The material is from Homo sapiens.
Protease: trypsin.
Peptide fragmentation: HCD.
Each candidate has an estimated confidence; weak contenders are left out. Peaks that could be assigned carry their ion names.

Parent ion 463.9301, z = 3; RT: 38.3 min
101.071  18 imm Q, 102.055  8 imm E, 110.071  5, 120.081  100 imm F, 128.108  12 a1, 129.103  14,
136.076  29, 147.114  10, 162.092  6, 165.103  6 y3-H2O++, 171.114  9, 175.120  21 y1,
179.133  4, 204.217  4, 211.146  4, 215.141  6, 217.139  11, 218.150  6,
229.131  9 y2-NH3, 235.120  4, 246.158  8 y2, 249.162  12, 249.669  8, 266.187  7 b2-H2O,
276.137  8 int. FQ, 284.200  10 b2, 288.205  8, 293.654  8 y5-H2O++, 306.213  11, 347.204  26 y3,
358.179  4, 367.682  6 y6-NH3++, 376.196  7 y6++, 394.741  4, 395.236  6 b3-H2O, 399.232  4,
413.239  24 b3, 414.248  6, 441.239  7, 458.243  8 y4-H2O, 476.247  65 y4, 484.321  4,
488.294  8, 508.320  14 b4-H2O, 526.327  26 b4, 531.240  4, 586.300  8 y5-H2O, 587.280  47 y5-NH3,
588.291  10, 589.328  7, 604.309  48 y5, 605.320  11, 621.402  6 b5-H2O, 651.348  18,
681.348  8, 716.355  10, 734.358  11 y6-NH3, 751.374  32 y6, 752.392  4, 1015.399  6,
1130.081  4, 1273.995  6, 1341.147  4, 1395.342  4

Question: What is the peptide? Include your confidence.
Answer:
1. [+42.0106]-LKELIFQETAR [99%]

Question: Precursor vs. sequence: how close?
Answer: The calculated value is m/z 463.9294, and the resulting error is +1.5 ppm.